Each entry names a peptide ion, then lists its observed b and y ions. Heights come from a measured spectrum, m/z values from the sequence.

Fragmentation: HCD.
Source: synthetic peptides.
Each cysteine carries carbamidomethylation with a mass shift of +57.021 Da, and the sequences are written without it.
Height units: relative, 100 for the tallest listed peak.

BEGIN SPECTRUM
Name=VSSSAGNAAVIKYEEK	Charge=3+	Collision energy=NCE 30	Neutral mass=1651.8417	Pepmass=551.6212
# m/z (Th)	RA	ion
147.11	11	y1
187.11	46	b2
276.16	22	y2
405.20	6	y3
525.80	8	y9++
568.26	21	y4
582.82	9	y10++
611.33	51	y11++
646.85	54	y12++
690.36	49	y13++
696.36	27	y5
733.88	96	y14++
777.39	100	y15++
809.44	30	y6
908.51	28	y7
979.55	36	y8
1050.58	21	y9
1164.63	7	y10
1221.65	11	y11
END SPECTRUM

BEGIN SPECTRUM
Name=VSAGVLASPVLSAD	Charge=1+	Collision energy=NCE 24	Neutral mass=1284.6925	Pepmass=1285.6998
# m/z (Th)	RA	ion
315.17	2	b4
405.20	3	y4
414.23	3	b5
527.32	7	b6
598.36	17	b7
601.32	100	y6
685.39	30	b8
688.35	53	y7
759.39	17	y8
782.44	5	b9
872.47	17	y9
881.51	35	b10
971.54	2	y10
994.59	44	b11
1028.56	6	y11
1081.63	22	b12
1099.60	6	y12
1152.66	17	b13
1186.63	1	y13
END SPECTRUM

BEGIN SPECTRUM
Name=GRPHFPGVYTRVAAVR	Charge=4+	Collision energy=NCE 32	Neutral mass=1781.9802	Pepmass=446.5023
# m/z (Th)	RA	ion
175.12	8	y1
199.11	2	b5+++
214.13	2	b2
224.62	13	b4++
298.16	10	b5++
345.22	1	y3
346.68	1	b6++
375.20	1	b7++
386.74	2	y7++
396.90	34	y11+++
416.26	2	y4
424.73	1	b8++
445.92	3	y12+++
448.24	51	b4
468.27	10	y8++
515.33	1	y5
517.81	7	y9++
546.32	41	y10++
594.85	100	y11++
668.38	4	y12++
END SPECTRUM

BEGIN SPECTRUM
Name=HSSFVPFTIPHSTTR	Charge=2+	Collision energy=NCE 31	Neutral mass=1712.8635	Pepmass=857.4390
# m/z (Th)	RA	ion
175.12	14	y1
225.10	28	b2
459.20	10	b4
530.28	22	y9++
558.27	32	b5
698.36	22	y6
1156.61	100	y10
1255.68	7	y11
1489.78	14	y13
1576.81	7	y14
END SPECTRUM

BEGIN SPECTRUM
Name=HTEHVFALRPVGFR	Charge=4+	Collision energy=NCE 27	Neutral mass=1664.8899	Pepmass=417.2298
# m/z (Th)	RA	ion
175.12	2	y1
239.11	13	b2
253.11	15	b4++
288.17	1	y5++
302.65	5	b5++
354.88	1	y9+++
364.53	1	b9+++
366.22	1	y6++
368.16	5	b3
376.18	1	b6++
379.21	2	y3
387.90	1	y10+++
411.70	1	b7++
422.76	6	y7++
433.59	4	y11+++
458.28	34	y8++
476.60	1	y12+++
505.22	28	b4
510.28	6	y13+++
531.81	100	y9++
575.33	5	y5
581.35	18	y10++
604.28	2	b5
649.88	3	y11++
672.86	1	b12++
714.40	1	y12++
END SPECTRUM

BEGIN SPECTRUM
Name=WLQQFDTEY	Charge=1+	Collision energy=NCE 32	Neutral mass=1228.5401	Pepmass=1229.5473
# m/z (Th)	RA	ion
182.08	4	y1
300.17	89	b2
311.12	5	y2
412.17	6	y3
428.23	100	b3
556.29	31	b4
703.36	15	b5
818.38	8	b6
END SPECTRUM

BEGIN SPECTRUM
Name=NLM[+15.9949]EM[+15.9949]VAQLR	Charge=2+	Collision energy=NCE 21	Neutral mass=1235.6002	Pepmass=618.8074
# m/z (Th)	RA	ion
175.12	22	y1
228.13	36	b2
288.20	33	y2
375.17	34	b3
416.26	36	y3
431.73	1	y7++
487.30	49	y4
504.21	11	b4
505.24	100	y8++
561.79	42	y9++
586.37	25	y5
651.25	13	b5
733.40	23	y6
750.32	20	b6
821.35	15	b7
862.45	63	y7
949.41	12	b8
1009.48	66	y8
1062.50	12	b9
END SPECTRUM

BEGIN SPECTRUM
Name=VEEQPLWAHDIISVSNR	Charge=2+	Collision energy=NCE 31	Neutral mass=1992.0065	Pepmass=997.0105
# m/z (Th)	RA	ion
175.12	10	y1
229.12	57	b2
289.16	4	y2
358.16	31	b3
376.19	27	y3
475.26	9	y4
486.22	21	b4
520.78	13	y9++
556.30	4	y10++
562.29	42	y5
583.27	11	b5
649.34	21	y11++
675.38	25	y6
696.36	12	b6
705.88	5	y12++
754.40	100	y13++
788.46	45	y7
809.42	16	b14++
818.43	3	y14++
882.44	7	b7
882.96	9	y15++
903.49	40	y8
947.48	6	y16++
953.47	7	b8
1040.55	77	y9
1090.53	5	b9
1111.59	95	y10
1205.56	8	b10
1297.66	52	y11
1318.64	5	b11
1410.75	13	y12
1431.73	4	b12
1507.80	69	y13
1518.76	1	b13
1617.83	1	b14
1635.86	1	y14
1764.90	2	y15
END SPECTRUM